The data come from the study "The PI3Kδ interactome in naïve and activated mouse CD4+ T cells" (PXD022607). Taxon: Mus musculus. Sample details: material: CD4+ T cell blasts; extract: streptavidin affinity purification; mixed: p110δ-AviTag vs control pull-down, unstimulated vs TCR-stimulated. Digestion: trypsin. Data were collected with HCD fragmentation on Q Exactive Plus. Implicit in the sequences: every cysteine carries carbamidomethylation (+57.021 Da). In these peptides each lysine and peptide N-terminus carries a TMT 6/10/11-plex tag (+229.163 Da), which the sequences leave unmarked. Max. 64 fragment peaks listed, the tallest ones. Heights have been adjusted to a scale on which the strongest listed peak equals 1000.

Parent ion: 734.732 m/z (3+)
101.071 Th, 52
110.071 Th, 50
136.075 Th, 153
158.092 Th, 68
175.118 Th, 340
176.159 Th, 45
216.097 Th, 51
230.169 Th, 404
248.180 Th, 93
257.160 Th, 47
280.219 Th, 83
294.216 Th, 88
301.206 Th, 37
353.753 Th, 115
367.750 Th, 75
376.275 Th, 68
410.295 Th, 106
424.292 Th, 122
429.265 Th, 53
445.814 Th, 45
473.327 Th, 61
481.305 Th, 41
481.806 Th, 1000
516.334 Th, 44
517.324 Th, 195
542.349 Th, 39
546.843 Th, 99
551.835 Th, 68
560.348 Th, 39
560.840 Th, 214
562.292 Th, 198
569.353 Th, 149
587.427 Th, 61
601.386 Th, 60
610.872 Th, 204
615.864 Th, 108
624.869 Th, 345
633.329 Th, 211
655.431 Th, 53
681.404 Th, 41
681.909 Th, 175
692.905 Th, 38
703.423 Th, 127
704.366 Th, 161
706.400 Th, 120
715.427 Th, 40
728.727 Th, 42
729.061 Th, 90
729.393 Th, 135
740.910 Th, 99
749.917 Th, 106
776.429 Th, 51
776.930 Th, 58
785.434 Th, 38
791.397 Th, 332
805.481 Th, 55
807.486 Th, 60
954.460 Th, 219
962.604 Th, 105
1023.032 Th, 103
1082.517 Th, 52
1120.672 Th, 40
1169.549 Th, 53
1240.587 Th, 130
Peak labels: y1 (175.118), y6 (562.292), y7 (633.329), y8 (704.366), y9 (791.397), y10 (954.460), y11 (1082.517), y12 (1169.549), y13 (1240.587), b1 (587.427), b1 2+ (294.216), b2 2+ (367.750), b3 2+ (424.292), b4 (962.604), b4 2+ (481.806), b5 2+ (517.324), b6 (1120.672), b6 2+ (560.840), b7 2+ (624.869), b8 2+ (706.400), b9 2+ (749.917), b10 2+ (785.434), y1-NH3 (158.092), y2-NH3 (257.160), b6-H2O 2+ (551.835), b7-H2O 2+ (615.864), b9-H2O 2+ (740.910), b10-H2O 2+ (776.429), p-H2O 3+ (728.727), p-NH3 3+ (729.061), internal SQ (216.097), immonium Q (101.071), immonium Y (136.075), tag ion (230.169), p-NH3 3+ iso1 (729.393), b10-H2O 2+ iso1 (776.930)
Peptide matches:
* KFLDASQYSAAGGSSVR 99%
Mods: only the fixed ones | Elemental formula: C91[13C]8H158N24[15N]2O30 | Calculated mass: 2201.1846 Da | Explained intensity: 73% | Cleavages seen: 12 of 16 | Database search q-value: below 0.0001 | Protein match: Exocyst complex component 4 (Exoc4, O35382) | Species: Mus musculus | Measured neutral mass: 2201.174 Da | Order not fixed by the main ion series: G12-V16